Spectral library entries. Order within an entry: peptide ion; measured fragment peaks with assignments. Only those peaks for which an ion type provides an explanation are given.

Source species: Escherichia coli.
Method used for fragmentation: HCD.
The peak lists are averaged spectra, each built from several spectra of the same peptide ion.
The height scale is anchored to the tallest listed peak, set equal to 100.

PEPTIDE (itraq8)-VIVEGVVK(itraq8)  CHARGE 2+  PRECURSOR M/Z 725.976
305.211: 60 <cleaved tag>
376.292: 14 <a1>
404.279: 100 <b1>
451.317: 59 <y1>
517.365: 43 <b2>
550.395: 13 <y2>
616.433: 15 <b3>
706.472: 11 <y4>
745.476: 10 <b4>
802.501: 14 <b5>
835.526: 10 <y5>
901.568: 14 <b6>
934.599: 11 <y6>
1047.673: 18 <y7>
Probability correct: 0.99

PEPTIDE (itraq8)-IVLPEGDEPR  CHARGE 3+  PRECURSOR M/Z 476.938
102.056: 5 <Imm-E>
158.094: 7 <y1-NH3>
175.120: 27 <y1>
199.109: 22 <PE-CO internal>
227.104: 13 <PE internal>
255.147: 19 <y2-NH3>
272.174: 69 <y2>
305.212: 26 <cleaved tag>
383.207: 9 <y3-H2O>
390.302: 13 <a1>
399.154: 7 <PEGD internal>
400.186: 7 <y7++>
401.221: 16 <y3>
418.297: 100 <b1>
489.371: 8 <a2>
517.367: 57 <b2>
528.198: 4 <PEGDE internal>
573.268: 27 <y5>
630.451: 8 <b3>
702.311: 23 <y6>
799.365: 37 <y7>
Probability correct: 0.99

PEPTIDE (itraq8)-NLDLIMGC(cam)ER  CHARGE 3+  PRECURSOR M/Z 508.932
102.056: 14 <Imm-E>
104.054: 23 <Imm-M>
133.044: 15 <Imm-C(cam)>
158.093: 6 <y1-NH3>
175.120: 28 <y1>
201.124: 6 <LD-CO internal>
218.060: 8 <GC(cam) internal>
229.119: 8 <LD internal>
287.135: 7 <y2-NH3>
304.163: 5 <y2>
305.211: 11 <cleaved tag>
349.102: 6 <MGC(cam) internal>
419.255: 54 <b1>
447.168: 5 <y3-NH3>
464.195: 5 <y3>
504.189: 7 <y4-NH3>
504.344: 5 <a2>
521.217: 48 <y4>
532.339: 13 <b2>
635.232: 5 <y5-NH3>
647.367: 100 <b3>
652.258: 64 <y5>
732.456: 6 <a4>
760.452: 26 <b4>
765.342: 17 <y6>
878.425: 5 <y7>
Probability correct: 0.99

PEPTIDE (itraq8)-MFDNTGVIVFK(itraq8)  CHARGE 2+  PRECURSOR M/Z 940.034
104.054: 14 <Imm-M>
305.212: 54 <cleaved tag>
408.263: 13 <a1>
436.254: 62 <b1>
451.319: 100 <y1>
452.317: 13 <y1 13C>
583.327: 17 <b2>
598.388: 46 <y2>
697.460: 21 <y3>
698.351: 37 <b3>
699.343: 12 <b3 13C>
812.401: 18 <b4>
970.468: 28 <b6>
1069.534: 47 <b7>
1182.616: 35 <b8>
1281.696: 18 <b9>
Probability correct: 0.99

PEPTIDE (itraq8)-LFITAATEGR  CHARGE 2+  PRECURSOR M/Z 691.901
158.094: 17 <y1-NH3>
175.121: 42 <y1>
215.117: 12 <y2-NH3>
232.142: 65 <y2>
305.212: 52 <cleaved tag>
390.302: 17 <a1>
418.298: 100 <b1>
462.237: 10 <y4>
533.271: 12 <y5>
537.378: 11 <a2>
565.368: 39 <b2>
604.309: 19 <y6>
678.455: 14 <b3>
705.359: 42 <y7>
818.445: 34 <y8>
965.515: 95 <y9>
Probability correct: 0.99

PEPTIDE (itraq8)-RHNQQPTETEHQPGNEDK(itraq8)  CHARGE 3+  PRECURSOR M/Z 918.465
101.071: 7 <Imm-Q>
102.056: 9 <Imm-E>
110.072: 70 <Imm-H>
305.210: 9 <cleaved tag>
451.316: 41 <y1>
461.315: 9 <b1>
484.772: 19 <b5++>
513.198: 6 <PGNED internal>
537.282: 6 <y7-H2O++>
566.345: 7 <y2>
583.826: 7 <b7++>
648.337: 18 <b8++>
689.860: 7 <b9-H2O++>
754.374: 8 <b10-H2O++>
763.391: 44 <b10++>
831.919: 32 <b11++>
866.449: 6 <y5>
895.948: 44 <b12++>
912.785: 24 <p-NH3+++>
963.505: 100 <y6>
968.519: 22 <b5>
1074.534: 8 <y7-NH3>
1525.742: 23 <b10>
Probability correct: 0.99